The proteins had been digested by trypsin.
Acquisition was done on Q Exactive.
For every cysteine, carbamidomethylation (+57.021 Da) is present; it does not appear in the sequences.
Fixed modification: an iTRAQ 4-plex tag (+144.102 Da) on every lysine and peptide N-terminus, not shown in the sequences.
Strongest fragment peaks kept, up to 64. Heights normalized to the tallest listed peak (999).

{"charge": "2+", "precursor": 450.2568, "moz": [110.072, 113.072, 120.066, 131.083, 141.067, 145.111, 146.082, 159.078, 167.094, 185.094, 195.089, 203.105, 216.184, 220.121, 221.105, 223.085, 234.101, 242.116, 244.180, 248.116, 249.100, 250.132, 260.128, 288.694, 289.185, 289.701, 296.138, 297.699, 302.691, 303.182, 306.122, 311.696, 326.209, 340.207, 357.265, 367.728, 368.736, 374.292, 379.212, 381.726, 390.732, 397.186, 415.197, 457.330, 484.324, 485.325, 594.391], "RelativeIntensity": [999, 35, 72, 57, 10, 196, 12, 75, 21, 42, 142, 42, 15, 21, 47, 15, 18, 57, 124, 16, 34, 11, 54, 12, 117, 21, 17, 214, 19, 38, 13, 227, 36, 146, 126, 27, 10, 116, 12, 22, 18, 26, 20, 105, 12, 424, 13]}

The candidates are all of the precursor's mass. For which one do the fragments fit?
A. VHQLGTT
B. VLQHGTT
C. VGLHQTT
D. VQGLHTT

It's B: VLQHGTT. In terms of matched b and y ions, the counts are 5 for A, 8 for B, 4 for C and 4 for D.

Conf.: secure
Interpreted peaks: {"H immonium": 110.07, "y(1)": 120.07, "int. GT-28": 131.08, "int. GT-18": 141.07, "intact tag": 145.11, "int. GT": 159.08, "int. HG-28": 167.09, "int. HG": 195.09, "y(2)-18": 203.11, "a(1)": 216.18, "b(1)": 244.18, "y(3)-18": 260.13, "int. HGT": 296.14, "b(4)-18^2+": 302.69, "b(4)-17^2+": 303.18, "b(4)^2+": 311.70, "b(5)^2+": 340.21, "b(2)": 357.27, "int. LQH": 379.21, "b(6)-18^2+": 381.73, "b(6)^2+": 390.73, "y(4)-18": 397.19, "y(4)": 415.20, "a(3)": 457.33, "b(3)": 485.33}